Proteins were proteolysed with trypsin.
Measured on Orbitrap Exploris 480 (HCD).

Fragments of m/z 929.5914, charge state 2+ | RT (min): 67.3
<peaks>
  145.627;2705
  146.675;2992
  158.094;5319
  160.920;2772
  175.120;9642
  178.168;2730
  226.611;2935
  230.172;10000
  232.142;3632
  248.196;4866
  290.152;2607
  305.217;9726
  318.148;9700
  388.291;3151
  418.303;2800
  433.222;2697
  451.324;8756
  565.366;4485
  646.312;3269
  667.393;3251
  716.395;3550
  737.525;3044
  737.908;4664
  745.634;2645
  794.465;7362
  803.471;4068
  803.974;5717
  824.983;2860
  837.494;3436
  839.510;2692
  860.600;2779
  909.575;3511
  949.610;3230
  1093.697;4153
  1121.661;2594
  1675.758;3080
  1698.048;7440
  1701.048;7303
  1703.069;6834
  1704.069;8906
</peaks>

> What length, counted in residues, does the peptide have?
The peptide has 10 residues.

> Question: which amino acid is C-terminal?
Lysine, i.e. K.

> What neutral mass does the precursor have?
The expression (m/z − 1.00728) × 2 evaluates to 1857.168 Da.

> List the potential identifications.
(+304.21)-K(+304.21)GDIASLGGK(+304.21)
Reliability: 98%

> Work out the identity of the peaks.
- 305.217: tag ion
- 451.324: y1
- 565.366: y3
- 1093.697: b5
- 909.575: b3
- 949.610: y7
- 737.525: b1
- 1121.661: y9

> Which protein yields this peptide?
Protein canopy homolog 3 (Cnpy3, Q9DAU1), residues 215 to 224.

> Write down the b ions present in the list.
b1, b3 and b5.

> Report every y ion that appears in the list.
y1, y3, y7 and y9.